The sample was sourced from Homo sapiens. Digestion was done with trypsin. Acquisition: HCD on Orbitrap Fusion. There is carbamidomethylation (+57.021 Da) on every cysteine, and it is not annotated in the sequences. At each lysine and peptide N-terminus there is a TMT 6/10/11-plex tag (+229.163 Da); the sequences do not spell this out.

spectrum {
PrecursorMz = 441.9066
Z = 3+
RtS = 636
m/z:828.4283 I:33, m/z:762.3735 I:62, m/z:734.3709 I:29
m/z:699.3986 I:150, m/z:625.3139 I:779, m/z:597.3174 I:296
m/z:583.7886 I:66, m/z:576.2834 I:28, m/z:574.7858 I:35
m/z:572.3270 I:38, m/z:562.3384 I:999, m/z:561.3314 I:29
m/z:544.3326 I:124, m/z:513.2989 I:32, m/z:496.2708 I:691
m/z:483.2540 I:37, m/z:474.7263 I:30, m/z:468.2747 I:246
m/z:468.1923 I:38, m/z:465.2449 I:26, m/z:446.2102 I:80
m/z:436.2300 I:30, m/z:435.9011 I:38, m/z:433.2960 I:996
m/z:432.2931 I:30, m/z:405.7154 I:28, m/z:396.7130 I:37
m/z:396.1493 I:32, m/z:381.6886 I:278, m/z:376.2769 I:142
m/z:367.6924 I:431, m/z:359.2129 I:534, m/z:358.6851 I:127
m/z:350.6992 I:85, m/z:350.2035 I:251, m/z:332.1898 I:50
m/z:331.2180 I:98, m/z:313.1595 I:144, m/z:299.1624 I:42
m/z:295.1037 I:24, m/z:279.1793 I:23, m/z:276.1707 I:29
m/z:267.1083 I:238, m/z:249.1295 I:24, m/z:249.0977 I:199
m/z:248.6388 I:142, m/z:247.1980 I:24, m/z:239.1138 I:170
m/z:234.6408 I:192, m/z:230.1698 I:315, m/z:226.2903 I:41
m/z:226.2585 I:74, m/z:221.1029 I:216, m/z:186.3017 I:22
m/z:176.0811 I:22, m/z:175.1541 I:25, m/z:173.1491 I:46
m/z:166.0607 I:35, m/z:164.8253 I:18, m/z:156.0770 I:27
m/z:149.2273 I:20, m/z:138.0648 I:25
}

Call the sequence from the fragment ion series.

Precursor m/z 441.9066, charge 3+, neutral mass 1322.698 Da.

Take water plus a proton (19.018) as the start and read the y series from the C-terminus:
y1 376.2769: +357.2591 = K(+229.16)
y2 433.2960: +57.0191 = G
y3 562.3384: +129.0424 = E
y4 699.3986: +137.0602 = H
Step from the last y ion to MH+: 624.31 = a gap (residues unknown)

Take a proton (1.007) as the start and read the b series from the N-terminus:
b1 359.2129: +358.2056 = E with the terminal +229.16
b2 496.2708: +137.0579 = H
b3 625.3139: +129.0431 = E
b4 762.3735: +137.0596 = H
From the final b ion to the full peptide (MH+, water subtracted): 543.32 = a mass that would fit K(+229.16) + W

The matching sequence is EHEHEGK, which has a calculated mass of 1322.698 Da.

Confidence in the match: 0.99
Peak assignments: 376.28 [y1]; 433.30 [y2]; 562.34 [y3]; 699.40 [y4]; 350.20 [y4^2]; 483.25 [y6^2]; 359.21 [b1]; 496.27 [b2]; 248.64 [b2^2]; 625.31 [b3]; 313.16 [b3^2]; 762.37 [b4]; 381.69 [b4^2]; 446.21 [b5^2]; 474.73 [b6^2]; 544.33 [y3-H2O]; 405.72 [y5-H2O^2]; 331.22 [a1]; 468.27 [a2]; 597.32 [a3]; 435.90 [parent-H2O^3]; 436.23 [parent-NH3^3]; 239.11 [int(HE-CO)]; 249.10 [int(HE-H2O)]; 267.11 [int(HE)]; 396.15 [int(EHE)]; 230.17 [whole tag]